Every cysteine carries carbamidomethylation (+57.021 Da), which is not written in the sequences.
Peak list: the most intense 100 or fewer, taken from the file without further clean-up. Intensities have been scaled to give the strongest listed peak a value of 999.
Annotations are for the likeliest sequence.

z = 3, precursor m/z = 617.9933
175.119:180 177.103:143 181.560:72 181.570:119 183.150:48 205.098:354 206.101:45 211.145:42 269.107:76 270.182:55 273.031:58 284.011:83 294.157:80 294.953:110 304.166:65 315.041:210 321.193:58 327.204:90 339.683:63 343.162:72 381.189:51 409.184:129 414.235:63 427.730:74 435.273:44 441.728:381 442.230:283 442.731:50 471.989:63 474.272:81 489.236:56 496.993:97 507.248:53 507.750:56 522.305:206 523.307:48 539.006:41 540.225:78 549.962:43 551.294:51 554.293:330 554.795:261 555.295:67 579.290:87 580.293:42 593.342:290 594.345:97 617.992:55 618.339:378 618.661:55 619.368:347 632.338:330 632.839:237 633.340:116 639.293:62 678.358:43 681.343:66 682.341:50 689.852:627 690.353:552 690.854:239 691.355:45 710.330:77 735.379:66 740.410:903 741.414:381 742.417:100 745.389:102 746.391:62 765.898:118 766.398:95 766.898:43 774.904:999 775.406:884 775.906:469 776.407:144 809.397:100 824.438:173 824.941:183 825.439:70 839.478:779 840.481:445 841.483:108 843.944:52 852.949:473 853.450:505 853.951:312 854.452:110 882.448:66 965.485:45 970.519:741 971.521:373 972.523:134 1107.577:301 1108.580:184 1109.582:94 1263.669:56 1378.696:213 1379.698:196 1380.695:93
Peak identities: 175.12 is y1, 177.10 is a2, 205.10 is b2, 206.10 is b2 M+1, 269.11 is internal HM, 294.16 is internal GVH, 304.17 is b3, 435.27 is y3, 441.73 is b8^2+, 442.23 is b8^2+ M+1, 442.73 is b8^2+ M+2, 507.25 is b9^2+, 507.75 is b9^2+ M+1, 522.31 is y4, 523.31 is y4 M+1, 549.96 is y14^3+, 554.29 is y9^2+, 554.80 is y9^2+ M+1, 555.30 is y9^2+ M+2, 593.34 is y5, 594.35 is y5 M+1, 617.99 is p^3+, 632.34 is y11^2+, 632.84 is y11^2+ M+1, 633.34 is y11^2+ M+2, 740.41 is y6, 741.41 is y6 M+1, 742.42 is y6 M+2, 745.39 is b7, 746.39 is b7 M+1, 765.90 is y13-H2O^2+, 766.40 is y13-H2O^2+ M+1, 766.90 is y13-H2O^2+ M+2, 774.90 is y13^2+, 775.41 is y13^2+ M+1, 775.91 is y13^2+ M+2, 776.41 is y13^2+ M+3, 824.44 is y14^2+, 824.94 is y14^2+ M+1, 825.44 is y14^2+ M+2, 839.48 is y7, 840.48 is y7 M+1, 841.48 is y7 M+2, 843.94 is y15-H2O^2+, 852.95 is y15^2+, 853.45 is y15^2+ M+1, 853.95 is y15^2+ M+2, 854.45 is y15^2+ M+3, 882.45 is b8, 970.52 is y8, 971.52 is y8 M+1, 972.52 is y8 M+2, 1107.58 is y9, 1108.58 is y9 M+1, 1109.58 is y9 M+2, 1263.67 is y11
Peptide call: FGVK(+43.01)NGVHMVFASFIR
Reliability: 0.75
Alternative assignments: something else, probability 0.25
Measured neutral mass: 1850.958 Da

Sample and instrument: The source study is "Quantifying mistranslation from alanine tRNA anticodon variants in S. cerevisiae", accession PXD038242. Organism(s): Saccharomyces cerevisiae. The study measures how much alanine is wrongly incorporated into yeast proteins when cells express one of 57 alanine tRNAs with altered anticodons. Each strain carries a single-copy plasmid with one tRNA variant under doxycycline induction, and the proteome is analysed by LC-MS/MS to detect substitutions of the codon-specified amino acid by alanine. Recorded for this sample: material: cells; medium: medium lacking leucine and uracil. Peptides were generated by digestion with trypsin. Instrument: Orbitrap Eclipse (fragmentation by HCD).